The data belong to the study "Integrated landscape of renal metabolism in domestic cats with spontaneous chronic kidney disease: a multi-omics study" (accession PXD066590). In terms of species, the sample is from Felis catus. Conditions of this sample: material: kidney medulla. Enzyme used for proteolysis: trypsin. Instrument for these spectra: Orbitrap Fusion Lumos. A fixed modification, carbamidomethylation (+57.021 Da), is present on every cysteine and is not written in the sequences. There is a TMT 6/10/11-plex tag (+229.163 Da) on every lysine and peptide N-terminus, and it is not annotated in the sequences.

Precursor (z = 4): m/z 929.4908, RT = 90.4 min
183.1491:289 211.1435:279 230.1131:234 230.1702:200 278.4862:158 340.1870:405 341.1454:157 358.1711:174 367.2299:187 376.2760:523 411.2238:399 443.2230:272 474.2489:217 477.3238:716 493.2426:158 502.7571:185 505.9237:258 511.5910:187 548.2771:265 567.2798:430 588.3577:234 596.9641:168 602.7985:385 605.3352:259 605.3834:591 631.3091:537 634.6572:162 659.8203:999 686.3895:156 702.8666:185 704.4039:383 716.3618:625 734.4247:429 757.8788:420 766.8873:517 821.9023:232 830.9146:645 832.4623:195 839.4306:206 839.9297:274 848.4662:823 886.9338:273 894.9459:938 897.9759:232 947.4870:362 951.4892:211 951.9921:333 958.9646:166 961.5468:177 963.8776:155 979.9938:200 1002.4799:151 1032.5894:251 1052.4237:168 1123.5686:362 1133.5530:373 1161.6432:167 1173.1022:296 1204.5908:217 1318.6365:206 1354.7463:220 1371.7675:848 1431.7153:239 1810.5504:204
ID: HTHVQDGEAGGITQQIGATNVPLEAINEQTK, very high
PTMs: only the fixed ones | Elemental formula: C153[13C]8H262N44[15N]2O54 | Monoisotopic mass: 3713.9379 Da | Protein: Eukaryotic translation initiation factor 5B (EIF5B, A0ABI7W3M4) | Protein positions: 652-682 | Taxon: Felis catus | Precursor neutral mass: 3713.934 Da
Fragment matches: 659.82: b11++, 894.95: b15++, 1371.77: y10, 848.47: y5, 477.32: y2, 830.91: b14++, 716.36: b12++, 605.38: y3, 631.31: b10++, 376.28: y1, 766.89: b13++, 567.28: b8++, 734.42: y4, 757.88: b13-H2O++, 340.19: internal PLE, 411.22: internal PLEA, 602.80: b9++, 704.40: b4, 1133.55: b8, 947.49: b6, 951.99: b16++ M+1, 183.15: internal PL-CO, 211.14: internal PL, 605.34: b3, 1032.59: y7, 1431.72: b12, 230.11: internal TQ, 588.36: y3-NH3, 821.90: b14-H2O++, 1354.75: y10-NH3, 1204.59: b9, 474.25: b6++, 951.49: b16++, 1318.64: b11, 979.99: b17++, 230.17: intact tag, 832.46: b5, 367.23: b1, 511.59: b13+++, 502.76: b7++, 961.55: y6, 358.17: internal TQQ, 596.96: b15+++, 634.66: b16+++, 686.39: y10++